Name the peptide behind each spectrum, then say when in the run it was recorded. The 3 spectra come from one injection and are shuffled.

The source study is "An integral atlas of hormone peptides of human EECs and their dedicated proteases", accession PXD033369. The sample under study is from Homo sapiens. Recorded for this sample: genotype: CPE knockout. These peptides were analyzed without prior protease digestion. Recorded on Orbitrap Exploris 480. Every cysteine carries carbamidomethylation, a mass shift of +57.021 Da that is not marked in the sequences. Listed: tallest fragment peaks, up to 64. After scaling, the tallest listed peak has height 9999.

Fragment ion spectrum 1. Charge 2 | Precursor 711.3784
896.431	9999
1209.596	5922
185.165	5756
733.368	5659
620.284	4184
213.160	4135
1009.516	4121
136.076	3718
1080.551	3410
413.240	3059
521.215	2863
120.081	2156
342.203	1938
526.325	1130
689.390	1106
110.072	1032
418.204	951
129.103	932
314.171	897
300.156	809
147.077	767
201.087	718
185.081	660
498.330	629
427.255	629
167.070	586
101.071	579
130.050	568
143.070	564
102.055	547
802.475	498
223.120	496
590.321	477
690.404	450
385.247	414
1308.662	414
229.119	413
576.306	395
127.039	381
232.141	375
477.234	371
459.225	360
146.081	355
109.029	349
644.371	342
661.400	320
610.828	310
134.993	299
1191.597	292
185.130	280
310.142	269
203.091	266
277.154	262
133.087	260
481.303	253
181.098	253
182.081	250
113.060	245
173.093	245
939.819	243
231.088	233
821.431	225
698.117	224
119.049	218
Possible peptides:
1. LVEALYLVCGER (confidence 0.99)
Explained peaks: y4 (521.215); y5 (620.284); y6 (733.368); y7 (896.431); y8 (1009.516); y9 (1080.551); y10 (1209.596); y11 (1308.662); b2 (213.160); b3 (342.203); b4 (413.240); b5 (526.325); b6 (689.390); b7 (802.475); a2 (185.165); a4 (385.247); a5 (498.330); internal EA-CO (173.093); internal AL (185.130); internal EA (201.087); internal VE (229.119); internal LY (277.154); internal VEA (300.156); internal EAL (314.171); internal EALY (477.234); imm E (102.055); imm Y (136.076)
RT (min): 82.3

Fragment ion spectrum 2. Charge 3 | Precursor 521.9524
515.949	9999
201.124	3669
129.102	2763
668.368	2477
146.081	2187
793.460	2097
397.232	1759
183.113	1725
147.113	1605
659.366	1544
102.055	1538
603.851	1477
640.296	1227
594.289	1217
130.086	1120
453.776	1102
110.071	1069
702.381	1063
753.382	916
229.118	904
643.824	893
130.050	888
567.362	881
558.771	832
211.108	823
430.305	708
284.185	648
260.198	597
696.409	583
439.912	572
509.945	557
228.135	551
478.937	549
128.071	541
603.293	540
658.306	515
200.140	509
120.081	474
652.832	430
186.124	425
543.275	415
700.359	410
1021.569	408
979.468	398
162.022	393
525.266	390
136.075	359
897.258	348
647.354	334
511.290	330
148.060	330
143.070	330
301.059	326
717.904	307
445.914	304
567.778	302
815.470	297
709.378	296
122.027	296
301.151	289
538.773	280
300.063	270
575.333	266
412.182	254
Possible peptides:
1. EVEGKDLPEHAVLK (confidence 0.99)
Explained peaks: y1 (147.113); y2 (260.198); y4 (430.305); y5 (567.362); y5(2+) (284.185); y6 (696.409); y7 (793.460); y7(2+) (397.232); y8(2+) (453.776); y9 (1021.569); y9(2+) (511.290); y10(2+) (575.333); y11(2+) (603.851); y12(2+) (668.368); y12(3+) (445.914); y13(2+) (717.904); y13(3+) (478.937); b2 (229.118); b5 (543.275); b6 (658.306); b10(2+) (567.778); b11(2+) (603.293); b12(2+) (652.832); b13(2+) (709.378); y1-H2O (129.102); y1-NH3 (130.086); y12-H2O(2+) (659.366); b2-H2O (211.108); b5-H2O (525.266); b6-H2O (640.296); b7-H2O (753.382); b9-H2O (979.468); b10-H2O(2+) (558.771); b11-H2O(2+) (594.289); b12-H2O(2+) (643.824); b13-H2O(2+) (700.359); a1 (102.055); a2 (201.124); precursor-H2O(3+) (515.949); internal GK (186.124); internal GKD (301.151); internal PEHAVL (647.354); imm H (110.071)
RT (min): 28.2

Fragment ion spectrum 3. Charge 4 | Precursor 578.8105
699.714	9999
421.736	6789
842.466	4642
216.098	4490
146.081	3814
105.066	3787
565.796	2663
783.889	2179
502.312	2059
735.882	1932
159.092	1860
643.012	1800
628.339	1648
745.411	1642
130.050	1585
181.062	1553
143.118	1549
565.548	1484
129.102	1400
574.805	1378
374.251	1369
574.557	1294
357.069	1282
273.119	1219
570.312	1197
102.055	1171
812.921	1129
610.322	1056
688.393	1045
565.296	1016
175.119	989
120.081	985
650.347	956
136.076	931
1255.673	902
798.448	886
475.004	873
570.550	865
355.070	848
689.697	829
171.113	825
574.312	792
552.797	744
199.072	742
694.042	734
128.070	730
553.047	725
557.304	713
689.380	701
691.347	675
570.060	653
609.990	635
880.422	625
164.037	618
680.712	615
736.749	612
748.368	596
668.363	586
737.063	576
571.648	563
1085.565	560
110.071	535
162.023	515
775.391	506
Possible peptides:
1. SQGLVDREKGLSAEPGWQAKR (confidence 0.99)
Explained peaks: y1 (175.119); y3 (374.251); y4 (502.312); y5 (688.393); y6 (745.411); y7 (842.466); y7(2+) (421.736); y10(2+) (565.296); y12(2+) (650.347); y15(3+) (571.648); y16(3+) (609.990); y17(3+) (643.012); y18(3+) (680.712); y19(3+) (699.714); b2 (216.098); b3 (273.119); b14(2+) (735.882); b16(2+) (812.921); b2-NH3 (199.072); precursor-H2O(4+) (574.312); precursor-NH3(4+) (574.557); internal GL-CO (143.118); internal GL (171.113); imm E (102.055); imm W (159.092); precursor-NH3(4+) 13C (574.805); y16(3+) 13C (610.322)
RT (min): 33.0